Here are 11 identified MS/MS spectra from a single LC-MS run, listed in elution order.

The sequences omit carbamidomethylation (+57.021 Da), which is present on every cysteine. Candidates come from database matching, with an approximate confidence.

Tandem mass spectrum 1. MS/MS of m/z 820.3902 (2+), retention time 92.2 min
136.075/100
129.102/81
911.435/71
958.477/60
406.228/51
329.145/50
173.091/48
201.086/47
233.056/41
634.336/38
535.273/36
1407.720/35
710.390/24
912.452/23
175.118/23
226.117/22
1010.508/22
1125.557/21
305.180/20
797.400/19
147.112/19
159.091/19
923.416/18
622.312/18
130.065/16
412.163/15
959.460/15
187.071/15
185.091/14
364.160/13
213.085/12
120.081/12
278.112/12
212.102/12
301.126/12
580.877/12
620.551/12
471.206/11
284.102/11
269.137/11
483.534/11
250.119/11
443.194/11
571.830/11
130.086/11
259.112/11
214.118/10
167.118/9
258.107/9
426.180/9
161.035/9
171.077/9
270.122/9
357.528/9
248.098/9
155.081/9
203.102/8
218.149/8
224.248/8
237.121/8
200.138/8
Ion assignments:
147.112: y1 +K
218.149: y2 +A
305.180: y3 +S
406.228: y4 +T
535.273: y5 +E
634.336: y6 +V
797.400: y7 +Y
911.435: y8 +N
1010.508: y9 +V
201.086: b2 +AE
329.145: b3 +Q
129.102: y1-H2O
130.086: y1-NH3
200.138: y2-H2O
173.091: a2
214.118: int. NV
250.119: int. NY-CO
258.107: int. EQ
278.112: int. NY
301.126: int. WN
136.075: imm Y
159.091: imm W
Peptide call: AEQWNVNYVETSAK at M+1 [highly likely]
PTMs: none
Share of listed intensity explained: 54%
Backbone bonds with an ion: 11 of 13

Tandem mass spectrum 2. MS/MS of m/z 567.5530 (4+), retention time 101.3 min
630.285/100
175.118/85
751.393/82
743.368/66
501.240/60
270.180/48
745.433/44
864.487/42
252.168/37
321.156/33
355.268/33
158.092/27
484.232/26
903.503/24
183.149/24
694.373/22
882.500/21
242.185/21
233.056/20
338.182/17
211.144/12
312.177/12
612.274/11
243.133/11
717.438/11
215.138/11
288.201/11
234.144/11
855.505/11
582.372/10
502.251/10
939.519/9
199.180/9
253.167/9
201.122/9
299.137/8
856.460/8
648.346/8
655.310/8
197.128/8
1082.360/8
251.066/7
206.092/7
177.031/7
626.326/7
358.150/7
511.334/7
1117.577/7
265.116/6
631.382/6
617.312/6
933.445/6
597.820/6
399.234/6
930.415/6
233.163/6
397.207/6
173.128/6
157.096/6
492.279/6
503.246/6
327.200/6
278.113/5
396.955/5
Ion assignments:
175.118: y1 +R
338.182: y2 +Y
501.240: y3 +Y
630.285: y4 +E
743.368: y5 +I
856.460: y6 +L
511.334: b4
582.372: b5 +A
745.433: b6 +Y
882.500: b7 +H
492.279: b8 2+ +T
158.092: y1-NH3
321.156: y2-NH3
612.274: y4-H2O
933.445: y15-H2O 2+
253.167: b2-NH3
864.487: b7-H2O
597.820: b10-H2O 2+
648.346: b11-H2O 2+
717.438: a6
183.149: int. PL-CO
211.144: int. PL
215.138: int. IE-CO
243.133: int. IE
Peptide call: IRLQAYHTQTTPLIEYYR at M+1 [highly likely]
PTMs: none
Share of listed intensity explained: 54%
Backbone bonds with an ion: 11 of 17

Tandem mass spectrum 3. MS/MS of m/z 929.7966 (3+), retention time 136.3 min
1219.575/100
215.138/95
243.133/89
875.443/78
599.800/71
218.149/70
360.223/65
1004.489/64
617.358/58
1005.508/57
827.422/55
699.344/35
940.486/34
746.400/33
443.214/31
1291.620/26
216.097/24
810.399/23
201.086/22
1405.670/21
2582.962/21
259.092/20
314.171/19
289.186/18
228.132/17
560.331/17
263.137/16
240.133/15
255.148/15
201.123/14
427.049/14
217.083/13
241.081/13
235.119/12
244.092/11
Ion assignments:
218.149: y2 +AK
289.186: y3 +A
360.223: y4 +A
560.331: y6 +SL
617.358: y7 +G
746.400: y8 +E
875.443: y9 +E
1004.489: y10 +E
1219.575: y12 +SQ
243.133: b2 +LE
314.171: b3 +A
443.214: b4 +E
827.422: b7 +KQQ
599.800: b10 2+ +LEE
201.123: y2-NH3
810.399: b7-NH3
215.138: a2
201.086: int. EA
216.097: int. SQ
228.132: int. LN
241.081: int. EE-H2O
259.092: int. EE
Peptide call: LEAEKQQLEEALNASQEEEGSLAAAK at M+1 [highly likely]
PTMs: none
Share of listed intensity explained: 78%
Backbone bonds with an ion: 14 of 25

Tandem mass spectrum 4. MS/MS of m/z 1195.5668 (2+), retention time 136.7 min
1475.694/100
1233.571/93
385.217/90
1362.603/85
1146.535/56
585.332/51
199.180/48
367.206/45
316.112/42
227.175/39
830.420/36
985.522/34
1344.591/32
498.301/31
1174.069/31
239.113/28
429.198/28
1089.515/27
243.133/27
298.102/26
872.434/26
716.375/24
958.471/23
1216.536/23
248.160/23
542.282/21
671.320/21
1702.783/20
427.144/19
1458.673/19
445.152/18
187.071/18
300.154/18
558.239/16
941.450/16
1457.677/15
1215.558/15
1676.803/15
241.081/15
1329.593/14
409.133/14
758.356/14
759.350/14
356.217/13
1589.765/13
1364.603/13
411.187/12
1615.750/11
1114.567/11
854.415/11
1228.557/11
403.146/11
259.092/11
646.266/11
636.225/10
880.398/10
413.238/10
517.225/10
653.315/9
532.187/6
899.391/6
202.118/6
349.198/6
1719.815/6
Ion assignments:
248.160: y2 +TK
385.217: y3 +H
498.301: y4 +I
585.332: y5 +S
716.375: y6 +M
830.420: y7 +N
958.471: y8 +Q
1089.515: y9 +M
1146.535: y10 +G
1233.571: y11 +S
1362.603: y12 +E
1475.694: y13 +L
1719.815: y15 +SR[+0.9840]
227.175: b2 +LL
356.217: b3 +E
413.238: b4 +G
542.282: b5 +E
671.320: b6 +E
758.356: b7 +S
367.206: y3-H2O
941.450: y8-NH3
1215.558: y11-H2O
1216.536: y11-NH3
1344.591: y12-H2O
1457.677: y13-H2O
1458.673: y13-NH3
1615.750: y14-NH3
1702.783: y15-NH3
653.315: b6-H2O
199.180: a2
187.071: int. EG
239.113: int. HT
241.081: int. EE-H2O
243.133: int. LE
259.092: int. EE
298.102: int. EGE-H2O
300.154: int. LEG
316.112: int. EGE
403.146: int. GEES
429.198: int. LEGE
445.152: int. EGEE
Peptide call: LLEGEESR[+0.9840]LESGMQNMSIHTK [almost certain]
PTMs: citrullination on R8
Share of listed intensity explained: 80%
Backbone bonds with an ion: 18 of 20

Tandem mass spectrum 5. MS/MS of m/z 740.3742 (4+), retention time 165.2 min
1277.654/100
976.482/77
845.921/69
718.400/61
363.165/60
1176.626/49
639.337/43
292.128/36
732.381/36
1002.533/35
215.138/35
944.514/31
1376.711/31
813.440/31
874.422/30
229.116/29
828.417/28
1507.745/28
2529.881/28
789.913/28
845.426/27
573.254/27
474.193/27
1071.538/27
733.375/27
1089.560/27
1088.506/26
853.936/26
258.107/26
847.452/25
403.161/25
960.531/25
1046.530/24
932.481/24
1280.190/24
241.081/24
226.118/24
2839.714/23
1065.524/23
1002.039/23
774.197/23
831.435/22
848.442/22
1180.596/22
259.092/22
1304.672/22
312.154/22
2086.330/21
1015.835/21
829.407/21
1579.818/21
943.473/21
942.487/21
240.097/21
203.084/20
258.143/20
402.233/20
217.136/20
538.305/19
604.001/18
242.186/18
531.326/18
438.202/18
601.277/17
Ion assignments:
718.400: y6
847.452: y7 +E
976.482: y8 +E
1089.560: y9 +L
1176.626: y10 +S
1277.654: y11 +T
639.337: y11 2+
1376.711: y12 +V
1507.745: y13 +M
789.913: y14 2+ +A
853.936: y15 2+ +Q
242.186: b2 +LK
732.381: b7
258.143: y2-H2O
845.426: y15-NH3 2+
813.440: b8-H2O
942.487: b9-H2O
943.473: b9-NH3
1071.538: b10-NH3
363.165: int. YQA
845.921: y15-NH3 2+ isotope
Peptide call: LKTSTSNVEQYQAMVTSLEESLNKEK at M+1 [highly likely]
PTMs: none
Share of listed intensity explained: 44%
Backbone bonds with an ion: 12 of 25

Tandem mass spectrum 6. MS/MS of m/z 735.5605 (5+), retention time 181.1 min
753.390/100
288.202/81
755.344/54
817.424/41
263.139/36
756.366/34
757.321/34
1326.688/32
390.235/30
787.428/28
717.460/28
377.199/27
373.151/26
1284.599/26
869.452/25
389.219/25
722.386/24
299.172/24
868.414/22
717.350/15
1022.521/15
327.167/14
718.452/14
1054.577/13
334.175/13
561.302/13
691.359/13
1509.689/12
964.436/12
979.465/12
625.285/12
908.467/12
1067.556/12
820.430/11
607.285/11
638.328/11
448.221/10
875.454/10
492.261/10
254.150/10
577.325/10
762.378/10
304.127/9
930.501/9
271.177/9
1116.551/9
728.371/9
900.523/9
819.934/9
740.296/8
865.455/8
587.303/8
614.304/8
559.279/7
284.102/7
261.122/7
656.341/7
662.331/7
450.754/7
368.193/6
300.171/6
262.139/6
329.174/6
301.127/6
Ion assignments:
262.139: y2 +DK
390.235: y3 +K
656.341: y5 +HE
753.390: y6 +P
377.199: y6 2+
868.414: y7 +D
1284.599: y10 +TWE
1509.689: y12 +PQ
755.344: y12 2+
263.139: b2 +YV
334.175: b3 +A
448.221: b4 +N
561.302: b5 +I
865.455: b14 2+
638.328: y5-H2O
368.193: y6-H2O 2+
979.465: y8-H2O
787.428: b7-H2O
299.172: int. ANI
327.167: int. PQT
389.219: int. PYK
492.261: int. PHEK
607.285: int. PHEKD
722.386: int. PYKGYI
757.321: int. PQTWED
Peptide call: YVANIFPYKGYIWNYGTLPQTWEDPHEKDK at M+1 [highly likely]
PTMs: none
Share of listed intensity explained: 50%
Backbone bonds with an ion: 12 of 29

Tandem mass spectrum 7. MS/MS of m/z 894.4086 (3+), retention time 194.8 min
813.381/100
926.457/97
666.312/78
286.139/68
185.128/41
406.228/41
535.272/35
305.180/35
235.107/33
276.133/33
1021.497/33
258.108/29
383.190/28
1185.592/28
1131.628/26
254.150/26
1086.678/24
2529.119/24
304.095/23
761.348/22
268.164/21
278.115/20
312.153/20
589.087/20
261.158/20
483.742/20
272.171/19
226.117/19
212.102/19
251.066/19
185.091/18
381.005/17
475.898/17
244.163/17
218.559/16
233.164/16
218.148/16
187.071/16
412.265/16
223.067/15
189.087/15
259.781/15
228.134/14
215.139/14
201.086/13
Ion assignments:
218.148: y2 +AK
305.180: y3 +S
406.228: y4 +T
535.272: y5 +E
666.312: y6 +M
813.381: y7 +F
926.457: y8 +L
286.139: b3 +AVD
761.348: b7
Peptide call: AVDFQEAQSYADDNSLLFMETSAK at M+1 [highly likely]
PTMs: none
Share of listed intensity explained: 39%
Backbone bonds with an ion: 9 of 23

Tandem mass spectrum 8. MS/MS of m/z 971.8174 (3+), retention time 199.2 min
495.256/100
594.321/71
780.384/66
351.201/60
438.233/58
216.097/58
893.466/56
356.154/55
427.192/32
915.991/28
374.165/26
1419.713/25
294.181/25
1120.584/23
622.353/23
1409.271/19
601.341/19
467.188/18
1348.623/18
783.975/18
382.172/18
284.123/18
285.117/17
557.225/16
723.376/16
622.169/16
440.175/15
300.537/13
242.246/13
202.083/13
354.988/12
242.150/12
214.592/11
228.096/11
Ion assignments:
294.181: y2 +FK
351.201: y3 +G
438.233: y4 +S
495.256: y5 +G
594.321: y6 +V
723.376: y7 +E
780.384: y8 +G
893.466: y9 +L
1419.713: y14
915.991: y18 2+
1120.584: y21 2+ +FFD
374.165: b4
356.154: b4-H2O
427.192: b5-H2O
557.225: b6-NH3
202.083: int. SN
216.097: int. NT
467.188: int. FFDG
Peptide call: ASNTAEVFFDGVRVPSENVLGEVGSGFK at M+1 [highly likely]
PTMs: none
Share of listed intensity explained: 75%
Backbone bonds with an ion: 12 of 27

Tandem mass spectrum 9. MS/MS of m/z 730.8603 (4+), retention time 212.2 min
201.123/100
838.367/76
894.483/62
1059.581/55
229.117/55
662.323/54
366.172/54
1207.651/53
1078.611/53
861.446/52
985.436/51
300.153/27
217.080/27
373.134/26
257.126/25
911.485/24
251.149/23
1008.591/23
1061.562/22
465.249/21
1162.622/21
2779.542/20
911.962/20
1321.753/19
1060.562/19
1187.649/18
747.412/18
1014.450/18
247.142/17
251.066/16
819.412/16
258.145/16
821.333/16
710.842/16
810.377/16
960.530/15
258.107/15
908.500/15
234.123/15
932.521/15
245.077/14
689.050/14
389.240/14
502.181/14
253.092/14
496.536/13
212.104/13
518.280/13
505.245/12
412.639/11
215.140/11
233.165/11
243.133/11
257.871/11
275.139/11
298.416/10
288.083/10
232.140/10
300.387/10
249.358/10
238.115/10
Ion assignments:
389.240: y3 +LEK
518.280: y4 +E
747.412: y6 +TK
894.483: y7 +F
1078.611: y9 +AL
1207.651: y10 +E
251.149: b2 +LH
366.172: b3 +D
465.249: b4 +V
838.367: b8
985.436: b9 +F
258.145: y2-H2O
821.333: b8-NH3
810.377: a8
373.134: int. DEQ
Peptide call: LHDVNSDGFLDEQELEALFTKELEK at M+1 [highly likely]
PTMs: none
Share of listed intensity explained: 35%
Backbone bonds with an ion: 11 of 24

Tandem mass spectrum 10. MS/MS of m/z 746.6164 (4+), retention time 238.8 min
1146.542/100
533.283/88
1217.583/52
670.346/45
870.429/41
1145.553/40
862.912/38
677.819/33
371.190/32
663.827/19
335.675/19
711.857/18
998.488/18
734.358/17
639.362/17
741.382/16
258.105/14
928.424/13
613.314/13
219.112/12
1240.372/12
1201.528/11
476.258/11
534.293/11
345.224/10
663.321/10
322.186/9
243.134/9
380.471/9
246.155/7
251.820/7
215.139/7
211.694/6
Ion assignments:
246.155: y2 +AR
345.224: y3 +V
476.258: y4 +M
533.283: y5 +G
670.346: y6 +H
335.675: y6 2+
741.382: y7 +A
371.190: y7 2+
870.429: y8 +E
998.488: y9 +Q
1145.553: y10 +F
219.112: b2 +AF
1146.542: b10
1217.583: b11 +A
677.819: b12 2+ +H
734.358: b13 2+ +L
862.912: b15 2+ +EQ
613.314: b16 3+ +I
215.139: int. EL-CO
243.134: int. EL
322.186: int. AHL
Peptide call: AFEDELRGLDAHLEQIFQEAHGMVAR at M+1 [highly likely]
PTMs: none
Share of listed intensity explained: 81%
Backbone bonds with an ion: 15 of 25

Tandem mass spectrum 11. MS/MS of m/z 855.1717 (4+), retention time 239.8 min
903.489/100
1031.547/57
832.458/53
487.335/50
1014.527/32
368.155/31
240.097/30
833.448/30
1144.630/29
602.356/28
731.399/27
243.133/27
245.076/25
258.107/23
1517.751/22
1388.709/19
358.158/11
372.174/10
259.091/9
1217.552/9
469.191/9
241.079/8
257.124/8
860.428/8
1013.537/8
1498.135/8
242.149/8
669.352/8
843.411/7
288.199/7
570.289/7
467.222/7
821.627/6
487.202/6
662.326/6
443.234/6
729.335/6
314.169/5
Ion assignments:
288.199: y2 +LR
487.335: y4 +AK
602.356: y5 +D
731.399: y6 +E
832.458: y7 +T
903.489: y8 +A
1031.547: y9 +Q
1144.630: y10 +L
1388.709: y12 +DE
1517.751: y13 +E
314.169: b3 +ALE
570.289: b5 +QQ
669.352: b6 +V
443.234: y8-H2O 2+
1013.537: y9-H2O
1014.527: y9-NH3
240.097: int. EQ-H2O
241.079: int. EE-H2O
242.149: int. QL
243.133: int. LE
245.076: int. ED
257.124: int. QQ
258.107: int. EQ
259.091: int. EE
358.158: int. VEE
372.174: int. LEE
487.202: int. ELED
Peptide call: ALEQQVEEMKTQLEELEDELQATEDAKLR at M+1 [highly likely]
PTMs: none
Share of listed intensity explained: 83%
Backbone bonds with an ion: 13 of 28

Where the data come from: Sample from Homo sapiens. The sample: material: colon mucosa biopsy; clinical group: rheumatoid arthritis, gastrointestinal healthy; method: label-free LC-MS/MS, Q Exactive Plus, positive DDA. The digestion used trypsin. The peptide ions were fragmented by HCD.